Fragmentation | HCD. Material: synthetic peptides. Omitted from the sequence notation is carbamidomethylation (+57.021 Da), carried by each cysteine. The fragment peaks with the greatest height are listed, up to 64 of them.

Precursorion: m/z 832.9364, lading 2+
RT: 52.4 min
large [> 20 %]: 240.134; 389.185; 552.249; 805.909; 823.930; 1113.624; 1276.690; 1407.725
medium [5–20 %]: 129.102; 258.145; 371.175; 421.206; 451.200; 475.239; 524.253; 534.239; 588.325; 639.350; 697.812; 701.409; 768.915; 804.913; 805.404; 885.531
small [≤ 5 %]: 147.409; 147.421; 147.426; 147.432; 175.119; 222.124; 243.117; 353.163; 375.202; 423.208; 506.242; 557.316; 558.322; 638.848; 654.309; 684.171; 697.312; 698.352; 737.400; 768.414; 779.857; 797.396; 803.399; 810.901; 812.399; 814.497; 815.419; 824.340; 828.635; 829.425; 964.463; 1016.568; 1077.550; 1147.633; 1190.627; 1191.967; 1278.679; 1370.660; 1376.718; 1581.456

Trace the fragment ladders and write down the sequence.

With m/z 832.9364 and charge 2+, the precursor has a neutral mass of 1663.858 Da.

y ladder, starting at 19.018 for water plus a proton, read from the C-terminus:
y1 175.119: +156.101 = R
y3 475.239: +300.120 = tentatively H + Y, or N + W, order unknown
y4 588.325: +113.086 = L/I
y5 701.409: +113.084 = L/I
y6 814.497: +113.088 = L/I
y7 885.531: +71.034 = A
y8 1016.568: +131.037 = M
y9 1113.624: +97.056 = P
y10 1276.690: +163.066 = Y
y11 1407.725: +131.035 = M
The whole peptide (MH+) lies 257.14 above the last y ion, matching tentatively E + K, or R + T, order unknown

For the b series, read from the N-terminus and start from a proton (1.007):
b2 258.145: +257.138 = tentatively E + K, or R + T, order unknown
b3 389.185: +131.040 = M
b4 552.249: +163.064 = Y
b(n) 964.463: +412.214 = an unread stretch
b(n) 1077.550: +113.087 = L/I
b(n) 1190.627: +113.077 = L/I
b(n) 1376.718: +186.091 = W
From the last b ion up to MH+ less water: 270.14 = tentatively N + R, order unknown

Joining the ladders at b 1376.718 and y 175.119: 114.04 = N

These singly charged ions give only part of the sequence: {257.138}MYPMALLLWNR. Leu and Ile weigh the same, so both are written L.

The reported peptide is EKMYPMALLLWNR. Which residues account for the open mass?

EK accounts for the 257.138 gap (calc. 257.138).
Calculated mass 1663.858 Da; observed 1663.858 Da.

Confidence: confident, 99%
Annotated peaks: 175.119 is y1, 240.134 is b2-H2O, 258.145 is b2, 371.175 is b3-H2O, 389.185 is b3, 423.208 is int(KMY), 475.239 is y3, 524.253 is a4, 534.239 is b4-H2O, 552.249 is b4, 557.316 is y9++, 588.325 is y4, 638.848 is y10++, 639.350 is y10++ M+1, 701.409 is y5, 768.414 is y12++, 768.915 is y12++ M+1, 814.497 is y6, 823.930 is precursor-H2O++, 885.531 is y7, 964.463 is b8, 1016.568 is y8, 1077.550 is b9, 1113.624 is y9, 1190.627 is b10, 1276.690 is y10, 1376.718 is b11, 1407.725 is y11